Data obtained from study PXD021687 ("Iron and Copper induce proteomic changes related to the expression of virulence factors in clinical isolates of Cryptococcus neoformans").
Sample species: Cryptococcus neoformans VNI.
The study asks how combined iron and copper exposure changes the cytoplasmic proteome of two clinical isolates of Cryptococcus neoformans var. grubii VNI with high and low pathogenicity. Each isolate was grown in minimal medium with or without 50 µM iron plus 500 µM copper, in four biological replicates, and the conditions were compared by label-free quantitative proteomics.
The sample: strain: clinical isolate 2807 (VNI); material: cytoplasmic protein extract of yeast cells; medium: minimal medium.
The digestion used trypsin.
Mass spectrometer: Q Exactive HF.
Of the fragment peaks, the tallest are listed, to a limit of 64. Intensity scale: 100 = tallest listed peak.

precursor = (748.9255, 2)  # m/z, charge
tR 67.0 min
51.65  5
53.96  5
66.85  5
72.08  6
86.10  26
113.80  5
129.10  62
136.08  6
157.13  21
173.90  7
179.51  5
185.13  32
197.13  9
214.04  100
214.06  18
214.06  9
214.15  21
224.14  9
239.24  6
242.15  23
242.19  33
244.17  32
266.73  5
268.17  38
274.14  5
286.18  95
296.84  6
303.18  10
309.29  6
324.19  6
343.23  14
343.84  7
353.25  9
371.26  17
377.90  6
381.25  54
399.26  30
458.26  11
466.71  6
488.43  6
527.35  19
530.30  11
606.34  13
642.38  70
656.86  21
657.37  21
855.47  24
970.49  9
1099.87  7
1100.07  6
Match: AITLKDPVENLGAR 0.99
Chemical formula: C65H113N19O21
Bond coverage: 7 of 13
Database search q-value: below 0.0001
Species: Cryptococcus neoformans
Neutral mass: 1495.836 Da
Fragment assignments:
- V immonium, 72.08
- L/I immonium, 86.10
- a2, 157.13
- b2, 185.13
- PV internal, 197.13
- LGA internal, 242.15
- LK internal, 242.19
- b3-H2O, 268.17
- b3, 286.18
- y3, 303.18
- TLK internal, 343.23
- a4, 371.26
- b4-H2O, 381.25
- b4, 399.26
- TLKD internal, 458.26
- b5, 527.35
- y5, 530.30
- y11^2, 606.34
- b6, 642.38
- y12^2, 656.86
- y12^2+i, 657.37
- y8, 855.47
- y9, 970.49